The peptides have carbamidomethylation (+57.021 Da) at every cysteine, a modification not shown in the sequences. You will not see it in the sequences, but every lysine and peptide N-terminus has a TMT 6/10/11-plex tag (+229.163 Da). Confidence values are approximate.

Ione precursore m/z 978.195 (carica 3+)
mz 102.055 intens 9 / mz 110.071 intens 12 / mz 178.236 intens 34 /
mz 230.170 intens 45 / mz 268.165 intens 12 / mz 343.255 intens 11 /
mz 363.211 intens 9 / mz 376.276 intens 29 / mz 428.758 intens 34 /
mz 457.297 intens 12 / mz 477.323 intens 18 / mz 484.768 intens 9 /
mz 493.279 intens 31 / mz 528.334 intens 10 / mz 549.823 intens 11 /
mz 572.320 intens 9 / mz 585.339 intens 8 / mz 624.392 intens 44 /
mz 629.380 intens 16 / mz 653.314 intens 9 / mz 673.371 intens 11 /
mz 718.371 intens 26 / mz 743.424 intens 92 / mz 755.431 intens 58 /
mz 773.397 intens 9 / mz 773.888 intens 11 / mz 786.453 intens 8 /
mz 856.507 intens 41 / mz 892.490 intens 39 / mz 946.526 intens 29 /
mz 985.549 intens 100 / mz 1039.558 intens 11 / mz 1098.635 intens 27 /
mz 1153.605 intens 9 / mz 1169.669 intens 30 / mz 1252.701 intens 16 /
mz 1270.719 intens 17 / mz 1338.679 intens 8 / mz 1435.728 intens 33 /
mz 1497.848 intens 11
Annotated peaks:
- y1, 376.276
- y2, 477.323
- y3, 624.392
- y4, 755.431
- y5, 892.490
- y6, 1039.558
- y7, 1153.605
- y9, 1338.679
- y10, 1435.728
- y10^2, 718.371
- b1, 343.255
- b2, 457.297
- b3, 528.334
- b4, 629.380
- b5, 743.424
- b6, 856.507
- b7, 985.549
- b8, 1098.635
- b9, 1169.669
- b10, 1270.719
- b12, 1497.848
- y11-H2O^2, 773.397
- y11-NH3^2, 773.888
- b10-H2O, 1252.701
- immonium E, 102.055
- immonium H, 110.071
- whole tag, 230.170
Best candidate: LNATNIELATVQPGQNFHMFTK (confidence 99%)
Elemental formula: C126[13C]8H212N32[15N]2O37S
Calculated monoisotopic mass: 2931.5682 Da
Bond coverage: 19 of 21
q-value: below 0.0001
Taxon: Felis catus
Observed mass: 2931.563 Da
Residues the ladder does not order: V11-Q12, G14-Q15

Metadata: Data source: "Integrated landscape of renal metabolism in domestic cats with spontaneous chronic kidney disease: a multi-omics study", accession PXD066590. Taxon: Felis catus. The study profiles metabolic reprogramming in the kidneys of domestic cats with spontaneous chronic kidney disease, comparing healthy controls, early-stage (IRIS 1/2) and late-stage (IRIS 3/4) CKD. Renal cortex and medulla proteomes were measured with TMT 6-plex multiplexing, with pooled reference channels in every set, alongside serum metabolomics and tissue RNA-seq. Recorded for this sample: material: kidney cortex. enzyme=trypsin. Spectra were acquired on Orbitrap Fusion Lumos.